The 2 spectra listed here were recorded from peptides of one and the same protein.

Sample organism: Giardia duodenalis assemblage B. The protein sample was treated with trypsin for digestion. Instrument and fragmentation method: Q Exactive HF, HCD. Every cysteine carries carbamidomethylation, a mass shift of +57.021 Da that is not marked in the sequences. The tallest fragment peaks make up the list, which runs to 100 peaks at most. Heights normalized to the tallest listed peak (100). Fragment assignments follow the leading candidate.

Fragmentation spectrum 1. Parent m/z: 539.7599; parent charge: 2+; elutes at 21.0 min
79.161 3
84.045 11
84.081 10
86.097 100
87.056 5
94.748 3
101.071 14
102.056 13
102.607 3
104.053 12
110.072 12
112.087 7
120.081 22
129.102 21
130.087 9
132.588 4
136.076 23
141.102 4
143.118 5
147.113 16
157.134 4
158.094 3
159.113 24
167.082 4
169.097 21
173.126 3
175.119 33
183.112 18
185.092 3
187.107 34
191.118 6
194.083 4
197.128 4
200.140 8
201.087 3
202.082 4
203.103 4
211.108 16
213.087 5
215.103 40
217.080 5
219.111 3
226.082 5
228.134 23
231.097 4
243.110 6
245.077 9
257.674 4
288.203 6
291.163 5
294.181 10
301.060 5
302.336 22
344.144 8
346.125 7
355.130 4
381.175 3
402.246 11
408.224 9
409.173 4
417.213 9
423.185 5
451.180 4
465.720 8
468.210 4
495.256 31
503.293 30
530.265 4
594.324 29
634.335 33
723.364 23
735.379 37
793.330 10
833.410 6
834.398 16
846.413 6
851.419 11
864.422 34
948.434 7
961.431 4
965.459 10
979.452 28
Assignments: [(175.119, "y1"), (288.203, "y2"), (402.246, "y3"), (503.293, "y4"), (634.335, "y5"), (735.379, "y6"), (864.422, "y7"), (979.452, "y8"), (215.103, "b2"), (344.144, "b3"), (158.094, "y1-NH3"), (846.413, "y7-H2O"), (961.431, "y8-H2O"), (187.107, "a2"), (203.103, "internal ET-CO"), (213.087, "internal ET-H2O"), (217.080, "internal DE-CO"), (231.097, "internal ET"), (245.077, "internal DE"), (346.125, "internal DET"), (84.045, "immonium E-H2O"), (86.097, "immonium L/I"), (87.056, "immonium N"), (102.056, "immonium E"), (104.053, "immonium M"), (112.087, "immonium R-NH3")]
Best candidate: VDETMTNIR
Probability: 90%
Probable co-eluting peptide: LNQEVSNFK, 2+, precursor 539.78. Ions: y1 147.113, b2 228.134, y2 294.181, y3 408.224, y4 495.256, y5 594.324, y6 723.364, y7 851.419

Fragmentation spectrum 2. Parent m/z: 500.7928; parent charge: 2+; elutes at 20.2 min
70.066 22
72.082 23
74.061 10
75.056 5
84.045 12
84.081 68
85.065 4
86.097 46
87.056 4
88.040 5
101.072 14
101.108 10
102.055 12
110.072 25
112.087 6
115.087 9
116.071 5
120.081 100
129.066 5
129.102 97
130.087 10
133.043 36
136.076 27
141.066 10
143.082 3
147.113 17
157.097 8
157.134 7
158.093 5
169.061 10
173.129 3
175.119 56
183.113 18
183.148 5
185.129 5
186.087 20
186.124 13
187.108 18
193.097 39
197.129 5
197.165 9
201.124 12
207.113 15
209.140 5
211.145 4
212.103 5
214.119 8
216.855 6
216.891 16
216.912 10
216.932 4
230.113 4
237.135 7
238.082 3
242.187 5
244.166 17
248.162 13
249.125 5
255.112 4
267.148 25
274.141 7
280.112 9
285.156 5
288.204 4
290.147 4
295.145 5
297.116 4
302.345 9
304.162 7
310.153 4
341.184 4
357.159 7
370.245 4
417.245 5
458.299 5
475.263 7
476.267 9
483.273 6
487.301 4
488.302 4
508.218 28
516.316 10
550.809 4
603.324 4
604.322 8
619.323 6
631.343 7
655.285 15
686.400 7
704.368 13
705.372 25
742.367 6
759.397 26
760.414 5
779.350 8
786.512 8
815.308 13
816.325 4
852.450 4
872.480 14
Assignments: [(175.119, "y1"), (304.162, "y2"), (417.245, "y3"), (516.316, "y4"), (631.343, "y5"), (759.397, "y6"), (872.480, "y7"), (242.187, "b2"), (370.245, "b3"), (158.093, "y1-NH3"), (742.367, "y6-NH3"), (101.108, "a1"), (72.082, "immonium V"), (84.045, "immonium E-H2O"), (84.081, "immonium K-NH3"), (86.097, "immonium L/I"), (88.040, "immonium D"), (101.072, "immonium Q"), (102.055, "immonium E"), (112.087, "immonium R-NH3")]
Best candidate: KLQDVIER
Probability: 99%

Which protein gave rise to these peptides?
Chromosome segregation protein SMC/ coiled-coil protein (QR46_4675, A0A132NNJ6).

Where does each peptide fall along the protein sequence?
VDETMTNIR (179-187), KLQDVIER (1036-1043).

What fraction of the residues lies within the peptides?
Coverage by residue: 17 of 1191 (1%).